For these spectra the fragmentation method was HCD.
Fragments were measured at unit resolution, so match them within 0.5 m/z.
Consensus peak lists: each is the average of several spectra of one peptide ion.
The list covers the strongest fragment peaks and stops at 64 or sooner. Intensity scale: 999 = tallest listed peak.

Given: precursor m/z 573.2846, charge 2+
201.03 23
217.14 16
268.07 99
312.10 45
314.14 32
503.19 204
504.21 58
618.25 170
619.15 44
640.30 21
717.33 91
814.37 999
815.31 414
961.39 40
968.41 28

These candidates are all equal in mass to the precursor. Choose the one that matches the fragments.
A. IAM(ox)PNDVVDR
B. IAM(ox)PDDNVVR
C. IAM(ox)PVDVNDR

Final answer: C, IAM(ox)PVDVNDR.

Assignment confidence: confident, 99%
Marked peaks:
ion	m/z
b_3-18	314.14
y_4	503.19
y_4+i	504.21
y_5	618.25
y_5+i	619.15
y_6	717.33
y_7	814.37
y_7+i	815.31
y_8	961.39